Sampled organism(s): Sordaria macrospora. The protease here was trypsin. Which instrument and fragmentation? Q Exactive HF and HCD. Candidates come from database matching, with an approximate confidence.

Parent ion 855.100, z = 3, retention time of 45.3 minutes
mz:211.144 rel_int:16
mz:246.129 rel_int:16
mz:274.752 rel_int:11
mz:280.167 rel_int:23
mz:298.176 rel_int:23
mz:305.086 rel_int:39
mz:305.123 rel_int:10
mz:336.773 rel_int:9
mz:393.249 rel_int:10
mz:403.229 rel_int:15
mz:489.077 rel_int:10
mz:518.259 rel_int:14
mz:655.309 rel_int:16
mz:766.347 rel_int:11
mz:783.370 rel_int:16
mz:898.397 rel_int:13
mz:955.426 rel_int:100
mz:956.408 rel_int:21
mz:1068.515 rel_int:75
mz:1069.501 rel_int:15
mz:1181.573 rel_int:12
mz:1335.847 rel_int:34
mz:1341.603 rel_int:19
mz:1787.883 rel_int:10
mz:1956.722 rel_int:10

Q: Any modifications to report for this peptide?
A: Yes, list oxidation on M9 and carbamidomethylation on C12.

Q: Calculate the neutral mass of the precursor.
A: Applying (m/z − 1.00728) × 3 yields 2562.278 Da.

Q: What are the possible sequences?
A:
1. LPSIPRPNM[+15.9949]SIC[+57.0215]ILGDQHDIDR 0.99

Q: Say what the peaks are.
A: y(8) (955.426), y(9) (1068.515), b(3) (298.176), b(3)-H2O (280.167), y(11) (1341.603), y(6) (783.370), b(2) (211.144), y(5) (655.309), y(3) (403.229), y(4) (518.259), y(7) (898.397), y(10) (1181.573), y(6)-NH3 (766.347), b(4)-H2O (393.249)

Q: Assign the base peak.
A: The ion y(8) gives the peak at m/z 955.426; it corresponds to the last 8 residues (GDQHDIDR), charge 1+.

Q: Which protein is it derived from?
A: Ribosomal protein (SMACR_06705, A0A8S8ZX73), residues 55 to 76.